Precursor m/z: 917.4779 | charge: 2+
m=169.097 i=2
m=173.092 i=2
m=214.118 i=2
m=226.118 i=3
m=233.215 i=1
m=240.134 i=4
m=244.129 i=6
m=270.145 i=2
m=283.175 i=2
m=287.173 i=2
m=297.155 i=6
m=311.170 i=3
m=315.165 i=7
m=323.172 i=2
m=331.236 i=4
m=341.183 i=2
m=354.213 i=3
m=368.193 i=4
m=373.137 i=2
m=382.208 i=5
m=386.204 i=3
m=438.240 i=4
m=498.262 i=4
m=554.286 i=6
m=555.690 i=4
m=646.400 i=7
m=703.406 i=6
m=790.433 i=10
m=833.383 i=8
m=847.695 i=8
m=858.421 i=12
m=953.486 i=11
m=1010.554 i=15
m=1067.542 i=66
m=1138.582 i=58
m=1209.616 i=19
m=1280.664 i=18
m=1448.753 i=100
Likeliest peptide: TAAAAPAAAAGGYSGPAFAIK
Estimated confidence: very strong
Mods: none
Elemental formula: C83H128N22O25
Theoretical neutral mass: 1832.9421 Da
Mass error: -0.5 ppm
Cleavages seen: 12 of 20
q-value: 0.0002
Protein's organism: Chlamydomonas reinhardtii
Precursor neutral mass: 1832.941 Da
Order taken from the database: T1-A2, P6-A7, G11-Y13, P16-F18, A19-K21
Peak annotations:
| m/z | ion |
|---|---|
| 331.24 | y3 +AIK |
| 646.40 | y6 +PAF |
| 703.41 | y7 +G |
| 790.43 | y8 +S |
| 1067.54 | y11 +GGY |
| 1138.58 | y12 +A |
| 1209.62 | y13 +A |
| 1280.66 | y14 +A |
| 1448.75 | y16 +PA |
| 173.09 | b2 +TA |
| 244.13 | b3 +A |
| 315.17 | b4 +A |
| 386.20 | b5 +A |
| 554.29 | b7 +PA |
| 226.12 | b3-H2O |
| 297.16 | b4-H2O |
| 368.19 | b5-H2O |
| 287.17 | a4 |
| 169.10 | AP internal |
| 214.12 | AAA internal |
| 240.13 | AAP internal |
| 311.17 | AAAP internal |
| 382.21 | PAAAA internal |

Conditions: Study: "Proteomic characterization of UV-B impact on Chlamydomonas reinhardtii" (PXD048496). The material is from Chlamydomonas reinhardtii. Cells disrupted with glass beads; membrane-enriched pellet solubilized in SDS/Laemmli, stacked in NuPAGE gel, in-gel trypsin digestion; nanoLC-MS/MS on a C18 column with 120-min gradient, Q Exactive HF, label-free. Experimental condition: material: cells, membrane-enriched pellet; treatment: UV-B; time: 16 h; medium: High Salt Medium. Enzyme: trypsin. The instrument used was Q Exactive HF.